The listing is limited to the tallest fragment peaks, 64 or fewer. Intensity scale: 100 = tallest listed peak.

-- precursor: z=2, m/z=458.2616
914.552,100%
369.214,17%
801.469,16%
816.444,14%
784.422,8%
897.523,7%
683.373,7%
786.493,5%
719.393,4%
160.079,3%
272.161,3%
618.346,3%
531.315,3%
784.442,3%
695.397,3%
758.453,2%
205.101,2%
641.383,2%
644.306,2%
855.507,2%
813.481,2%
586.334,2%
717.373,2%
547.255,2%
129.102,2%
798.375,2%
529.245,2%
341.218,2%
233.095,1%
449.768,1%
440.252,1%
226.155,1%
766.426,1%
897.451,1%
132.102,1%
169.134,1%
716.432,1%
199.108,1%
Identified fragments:
132.102: y1
531.315: y5
618.346: y6
719.393: y7
816.444: y8
784.422: b8
169.134: a2
Proposed sequence: VPTSPKSSL (secure)
Modified residues: none
Theoretical neutral mass: 914.5073 Da
Error: +1.5 ppm
Share of listed intensity explained: 15%
Bond coverage: 5 of 8
Another precursor seems to contribute: MTDKAPPGV, charge 2, m/z 458.23; its peaks: b2 233.095, y3 272.161, y4 369.214, y5 440.252, b5 547.255, b6 644.306, y7 683.373

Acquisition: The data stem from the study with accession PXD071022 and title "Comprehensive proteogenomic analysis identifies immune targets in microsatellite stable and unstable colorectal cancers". Organism(s): Homo sapiens. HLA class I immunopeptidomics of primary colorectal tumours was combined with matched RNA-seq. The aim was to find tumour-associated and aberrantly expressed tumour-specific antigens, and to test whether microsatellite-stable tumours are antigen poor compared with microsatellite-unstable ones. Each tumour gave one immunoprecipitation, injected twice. Experimental condition: material: primary tumor tissue (colon); clinical group: colorectal adenocarcinoma; extract: HLA class I peptides (W6/32 immunoprecipitation). The spectra come from peptides that were not subjected to protease digestion. The data come from Orbitrap Ascend.